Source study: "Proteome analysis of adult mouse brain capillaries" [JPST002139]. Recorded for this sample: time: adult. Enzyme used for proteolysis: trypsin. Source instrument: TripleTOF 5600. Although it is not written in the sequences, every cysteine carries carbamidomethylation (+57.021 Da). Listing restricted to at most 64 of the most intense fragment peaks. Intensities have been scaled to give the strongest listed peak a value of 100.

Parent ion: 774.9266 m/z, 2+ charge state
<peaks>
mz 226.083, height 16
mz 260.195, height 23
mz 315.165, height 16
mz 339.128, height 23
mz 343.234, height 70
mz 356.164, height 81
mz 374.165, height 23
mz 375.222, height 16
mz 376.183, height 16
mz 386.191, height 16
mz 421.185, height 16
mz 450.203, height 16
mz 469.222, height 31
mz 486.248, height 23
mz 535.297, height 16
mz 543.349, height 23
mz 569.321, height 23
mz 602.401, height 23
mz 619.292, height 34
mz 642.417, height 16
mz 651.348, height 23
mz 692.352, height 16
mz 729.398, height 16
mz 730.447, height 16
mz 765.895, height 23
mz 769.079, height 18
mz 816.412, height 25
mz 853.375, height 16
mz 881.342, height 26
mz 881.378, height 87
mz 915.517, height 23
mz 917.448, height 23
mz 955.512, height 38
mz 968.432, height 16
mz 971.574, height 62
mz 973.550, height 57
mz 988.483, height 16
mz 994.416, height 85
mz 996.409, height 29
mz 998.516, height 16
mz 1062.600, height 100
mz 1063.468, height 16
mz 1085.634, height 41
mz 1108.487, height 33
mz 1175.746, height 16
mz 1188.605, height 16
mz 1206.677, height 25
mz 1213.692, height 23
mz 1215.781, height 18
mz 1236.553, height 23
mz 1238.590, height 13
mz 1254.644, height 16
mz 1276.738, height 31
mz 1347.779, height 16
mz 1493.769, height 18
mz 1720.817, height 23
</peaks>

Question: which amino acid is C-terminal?
Lysine [K].

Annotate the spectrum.
343.23 is y_3, 374.17 is b_4, 543.35 is y_5, 642.42 is y_6, 915.52 is y_8, 988.48 is b_9-H2O, 1062.60 is y_9, 1188.61 is b_11-H2O, 1276.74 is y_11, 1347.78 is y_12

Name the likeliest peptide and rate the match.
  SNATIFCLVSIPVK [almost certain, 99%]

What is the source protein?
Junctional cadherin 5-associated protein (Jcad, Q5DTX6), residues 575 to 588.

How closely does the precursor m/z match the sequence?
Referenced to the computed m/z of 774.9264, the error is +0.3 ppm.

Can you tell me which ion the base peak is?
The peak at m/z 1062.600 is the ion y_9, which here means the last 9 residues (FCLVSIPVK), charge 1+.

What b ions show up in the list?
b4.